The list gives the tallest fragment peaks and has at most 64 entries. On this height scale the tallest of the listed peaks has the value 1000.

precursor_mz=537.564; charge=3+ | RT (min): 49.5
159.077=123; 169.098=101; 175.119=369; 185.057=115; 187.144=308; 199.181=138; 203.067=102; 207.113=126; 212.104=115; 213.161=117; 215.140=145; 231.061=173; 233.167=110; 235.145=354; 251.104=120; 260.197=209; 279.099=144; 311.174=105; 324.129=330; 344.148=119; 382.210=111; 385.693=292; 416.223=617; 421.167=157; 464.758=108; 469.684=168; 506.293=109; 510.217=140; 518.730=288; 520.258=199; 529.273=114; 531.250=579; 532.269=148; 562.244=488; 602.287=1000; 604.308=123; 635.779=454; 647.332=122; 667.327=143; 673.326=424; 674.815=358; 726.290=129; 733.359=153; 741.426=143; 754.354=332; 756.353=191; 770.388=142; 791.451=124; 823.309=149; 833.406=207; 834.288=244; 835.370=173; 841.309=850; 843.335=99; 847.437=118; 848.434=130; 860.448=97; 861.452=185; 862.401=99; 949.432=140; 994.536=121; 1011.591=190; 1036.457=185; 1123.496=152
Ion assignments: 602.287 y6 | 841.309 b7 | 416.223 y4 | 531.250 y5 | 673.326 y7 | 324.129 b3 | 385.693 y8²⁺ | 469.684 b8²⁺ | 823.309 b7-H2O | 770.388 y8 | 726.290 b6 | 159.077 a2
Interpretation: DAHWSEDPAADSRGP
Probability: 99%
Modified residues: none
Monoisotopic mass: 1609.6757 Da
Backbone bonds with an ion: 7 of 14
Protein: ADP-ribose pyrophosphatase, mitochondrial (Nudt9, G3IGY6)
Protein positions: 336-350
Order not fixed by the main ion series: D1-H3, W4-E6, S12-P15

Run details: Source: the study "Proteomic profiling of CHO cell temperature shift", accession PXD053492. Derived from Cricetulus griseus. Sample details: strain: CHO-K1 (monoclonal antibody producing); material: cells; medium: SFM-II; treatment: 37 °C (no shift). Digestion enzyme: trypsin. Instrument: Orbitrap Eclipse; fragmentation: HCD.